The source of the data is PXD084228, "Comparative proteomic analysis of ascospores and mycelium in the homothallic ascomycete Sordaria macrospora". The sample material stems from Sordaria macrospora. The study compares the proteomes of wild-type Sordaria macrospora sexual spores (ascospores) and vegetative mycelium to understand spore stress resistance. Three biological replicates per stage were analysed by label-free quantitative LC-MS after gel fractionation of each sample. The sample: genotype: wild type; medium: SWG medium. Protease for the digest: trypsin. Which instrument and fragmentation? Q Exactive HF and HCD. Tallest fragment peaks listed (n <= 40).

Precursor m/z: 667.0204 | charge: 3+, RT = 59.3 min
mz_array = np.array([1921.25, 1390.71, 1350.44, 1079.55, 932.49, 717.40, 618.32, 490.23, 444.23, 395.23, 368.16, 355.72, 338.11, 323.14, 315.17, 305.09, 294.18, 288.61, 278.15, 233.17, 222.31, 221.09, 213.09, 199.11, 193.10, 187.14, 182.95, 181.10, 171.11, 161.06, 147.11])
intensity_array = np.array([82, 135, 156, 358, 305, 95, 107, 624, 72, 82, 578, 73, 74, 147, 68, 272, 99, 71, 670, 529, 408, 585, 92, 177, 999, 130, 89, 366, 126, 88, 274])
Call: GYFIQPTIFTNVKPDMK [very high]
Elemental formula: C94H143N21O25S; Error: +5.4 ppm; Protein match: Aldehyde dehydrogenase (SMACR_08869, A0A8S8ZEQ2); Protein's organism: Sordaria macrospora; Neutral mass: 1998.039 Da
Peak labels:
| m/z | ion |
|---|---|
| 193.10 | a2 |
| 278.15 | y2 |
| 490.23 | y4 |
| 221.09 | b2 |
| 368.16 | b3 |
| 181.10 | int(PT-H2O) |
| 1079.55 | y9 |
| 932.49 | y8 |
| 147.11 | y1 |
| 199.11 | int(PT) |
| 171.11 | int(PT-CO) |
| 618.32 | y5 |
| 717.40 | y6 |
| 213.09 | int(PD) |
| 315.17 | int(TNV) |